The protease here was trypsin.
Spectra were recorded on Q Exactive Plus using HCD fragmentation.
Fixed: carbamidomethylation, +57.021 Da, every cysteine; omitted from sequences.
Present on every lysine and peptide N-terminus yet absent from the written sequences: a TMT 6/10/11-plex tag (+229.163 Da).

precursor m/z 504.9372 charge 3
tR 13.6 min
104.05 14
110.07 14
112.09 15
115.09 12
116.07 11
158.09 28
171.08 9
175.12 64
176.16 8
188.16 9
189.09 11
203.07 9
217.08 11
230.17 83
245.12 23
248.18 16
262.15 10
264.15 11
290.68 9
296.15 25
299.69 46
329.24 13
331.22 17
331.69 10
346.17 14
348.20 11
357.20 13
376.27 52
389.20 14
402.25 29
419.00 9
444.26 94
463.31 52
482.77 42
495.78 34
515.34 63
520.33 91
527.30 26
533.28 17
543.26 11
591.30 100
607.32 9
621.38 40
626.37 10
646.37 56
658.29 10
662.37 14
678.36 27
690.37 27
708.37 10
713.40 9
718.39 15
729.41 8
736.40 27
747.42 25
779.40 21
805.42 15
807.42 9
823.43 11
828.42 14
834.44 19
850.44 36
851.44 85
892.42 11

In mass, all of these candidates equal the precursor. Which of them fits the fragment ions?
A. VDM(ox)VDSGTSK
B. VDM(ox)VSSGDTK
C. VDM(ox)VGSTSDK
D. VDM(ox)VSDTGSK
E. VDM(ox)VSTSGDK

Answer: D (VDM(ox)VSDTGSK). Series b and y, matched ions: 9 for A, 7 for B, 7 for C, 11 for D and 7 for E.

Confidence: 99%
Assigned peaks: 591.30 (b3) | 444.26 (b2) | 520.33 (y3) | 230.17 (cleaved tag) | 463.31 (y2) | 376.27 (y1) | 621.38 (y4) | 690.37 (b4) | 736.40 (y5) | 527.30 (b3-CH4SO) | 718.39 (y5-H2O) | 805.42 (y6-H2O) | 828.42 (b6-CH4SO) | 104.05 (immonium M) | 662.37 (a4) | 329.24 (b1) | 823.43 (y6) | 892.42 (b6) | 626.37 (b4-CH4SO) | 713.40 (b5-CH4SO)